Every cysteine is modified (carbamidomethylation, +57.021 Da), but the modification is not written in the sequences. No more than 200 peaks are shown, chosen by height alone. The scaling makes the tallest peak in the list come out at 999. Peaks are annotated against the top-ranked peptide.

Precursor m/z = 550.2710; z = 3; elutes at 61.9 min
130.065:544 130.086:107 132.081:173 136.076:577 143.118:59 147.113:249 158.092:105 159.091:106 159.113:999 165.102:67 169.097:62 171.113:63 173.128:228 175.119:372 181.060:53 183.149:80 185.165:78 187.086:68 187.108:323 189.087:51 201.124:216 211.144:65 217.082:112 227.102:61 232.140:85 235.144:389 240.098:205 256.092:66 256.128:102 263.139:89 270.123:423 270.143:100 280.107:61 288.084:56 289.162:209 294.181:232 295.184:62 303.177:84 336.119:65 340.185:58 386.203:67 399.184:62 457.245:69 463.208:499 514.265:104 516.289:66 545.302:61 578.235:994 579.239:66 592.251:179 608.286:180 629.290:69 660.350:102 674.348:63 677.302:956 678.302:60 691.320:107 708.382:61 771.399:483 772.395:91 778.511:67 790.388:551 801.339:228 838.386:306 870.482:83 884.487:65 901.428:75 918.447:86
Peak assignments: 158.09 (y(1)-NH3) | 159.11 (a(2)) | 169.10 (b(2)-H2O) | 173.13 (int(SL-CO)) | 175.12 (y(1)) | 187.11 (b(2)) | 189.09 (int(SE-CO)) | 201.12 (int(SL)) | 217.08 (int(SE)) | 232.14 (y(2)) | 256.13 (b(3)-H2O) | 303.18 (y(3)) | 463.21 (y(4)) | 578.24 (y(5)) | 579.24 (y(5) isotope) | 677.30 (y(6)) | 678.30 (y(6) isotope) | 790.39 (y(7)) | 918.45 (y(8))
Sequence: SVSLSEQQLVDCAGR, probability 0.99
Modifications: only the fixed ones | Explained intensity: 46% | Bond coverage: 9 of 14 | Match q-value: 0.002 | Order not fixed by the main ion series: S1-V2, S3-Q7
Probably mixed in: VDLPELQER (2+), giving 545.30 (y(4)) | 674.35 (y(5)) | 771.40 (y(6)) | 884.49 (y(7))

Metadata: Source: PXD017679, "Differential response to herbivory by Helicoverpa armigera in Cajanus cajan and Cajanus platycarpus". Species sampled: Cajanus cajan. The sample: material: leaf. enzyme=trypsin. The instrument was Q Exactive HF.